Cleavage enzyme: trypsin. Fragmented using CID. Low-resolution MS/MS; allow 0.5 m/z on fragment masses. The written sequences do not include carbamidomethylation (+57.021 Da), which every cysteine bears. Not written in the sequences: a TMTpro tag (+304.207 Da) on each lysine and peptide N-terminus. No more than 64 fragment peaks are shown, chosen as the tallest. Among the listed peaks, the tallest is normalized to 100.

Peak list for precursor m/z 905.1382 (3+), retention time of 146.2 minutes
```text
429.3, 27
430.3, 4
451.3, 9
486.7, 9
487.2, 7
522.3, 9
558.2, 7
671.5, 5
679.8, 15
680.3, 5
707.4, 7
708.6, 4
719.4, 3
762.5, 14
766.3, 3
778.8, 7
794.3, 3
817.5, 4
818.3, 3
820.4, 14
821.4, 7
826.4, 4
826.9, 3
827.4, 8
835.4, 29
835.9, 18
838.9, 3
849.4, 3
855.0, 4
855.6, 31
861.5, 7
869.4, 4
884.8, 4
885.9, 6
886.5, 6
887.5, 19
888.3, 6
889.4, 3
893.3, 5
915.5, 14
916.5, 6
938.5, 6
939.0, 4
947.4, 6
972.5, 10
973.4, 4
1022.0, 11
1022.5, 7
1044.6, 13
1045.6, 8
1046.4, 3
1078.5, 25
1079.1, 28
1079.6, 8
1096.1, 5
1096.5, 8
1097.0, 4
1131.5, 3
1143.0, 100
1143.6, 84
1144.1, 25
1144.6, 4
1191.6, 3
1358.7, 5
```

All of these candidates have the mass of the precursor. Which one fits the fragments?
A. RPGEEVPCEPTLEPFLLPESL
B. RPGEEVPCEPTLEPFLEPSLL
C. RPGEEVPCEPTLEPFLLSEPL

(B)

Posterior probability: 0.99
Interpreted peaks:
| m/z | ion |
|---|---|
| 429.3 | y4 |
| 430.3 | y4 13C |
| 486.7 | b6(2+) |
| 671.5 | y6 |
| 679.8 | b9(2+) |
| 778.8 | b11(2+) |
| 835.4 | b12(2+) |
| 855.6 | b5-H2O |
| 915.5 | y8 |
| 916.5 | y8 13C |
| 972.5 | b6 |
| 973.4 | b6 13C |
| 1022.0 | b15(2+) |
| 1044.6 | y9 |
| 1045.6 | y9 13C |
| 1078.5 | b16(2+) |
| 1143.0 | b17(2+) |
| 1191.6 | b18(2+) |
| 1358.7 | b9 |